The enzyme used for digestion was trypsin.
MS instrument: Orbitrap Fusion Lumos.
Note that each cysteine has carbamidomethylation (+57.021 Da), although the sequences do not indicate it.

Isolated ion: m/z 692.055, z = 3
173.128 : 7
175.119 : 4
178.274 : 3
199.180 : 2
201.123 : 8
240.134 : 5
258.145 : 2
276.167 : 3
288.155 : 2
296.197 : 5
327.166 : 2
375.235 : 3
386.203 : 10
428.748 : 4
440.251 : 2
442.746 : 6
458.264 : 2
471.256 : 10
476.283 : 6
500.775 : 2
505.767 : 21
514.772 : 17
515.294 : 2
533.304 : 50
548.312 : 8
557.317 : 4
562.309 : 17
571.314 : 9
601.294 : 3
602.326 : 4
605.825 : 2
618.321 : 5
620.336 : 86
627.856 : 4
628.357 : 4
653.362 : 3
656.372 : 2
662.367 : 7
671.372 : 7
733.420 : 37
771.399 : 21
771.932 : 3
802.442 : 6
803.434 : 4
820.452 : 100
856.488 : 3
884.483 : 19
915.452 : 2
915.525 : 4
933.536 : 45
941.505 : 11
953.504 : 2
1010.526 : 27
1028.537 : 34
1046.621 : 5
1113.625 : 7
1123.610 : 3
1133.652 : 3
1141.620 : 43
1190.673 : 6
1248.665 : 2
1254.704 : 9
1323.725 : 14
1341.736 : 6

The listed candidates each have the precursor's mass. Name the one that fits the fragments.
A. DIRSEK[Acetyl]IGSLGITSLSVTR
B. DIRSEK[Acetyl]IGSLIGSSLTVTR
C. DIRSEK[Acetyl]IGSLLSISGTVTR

Final answer: C, DIRSEK[Acetyl]IGSLLSISGTVTR.

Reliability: 90%
Annotation: 175.119 = y1; 201.123 = a2; 240.134 = internal IGS-H2O; 258.145 = internal IGS; 276.167 = y2; 288.155 = internal SIS; 375.235 = y3; 386.203 = b6++; 442.746 = b7++; 471.256 = b8++; 476.283 = y4; 505.767 = b9-H2O++; 514.772 = b9++; 515.294 = y5-H2O; 533.304 = y5; 562.309 = b10-H2O++; 571.314 = b10++; 601.294 = b5; 602.326 = y6-H2O; 620.336 = y6; 627.856 = b11++; 628.357 = b11++ M+1; 662.367 = b12-H2O++; 671.372 = b12++; 733.420 = y7; 771.399 = b6; 802.442 = y8-H2O; 820.452 = y8; 856.488 = a7; 884.483 = b7; 915.525 = y9-H2O; 933.536 = y9; 941.505 = b8; 1010.526 = b9-H2O; 1028.537 = b9; 1046.621 = y10; 1113.625 = a10; 1123.610 = b10-H2O; 1133.652 = y11; 1141.620 = b10; 1190.673 = y12; 1254.704 = b11; 1323.725 = b12-H2O; 1341.736 = b12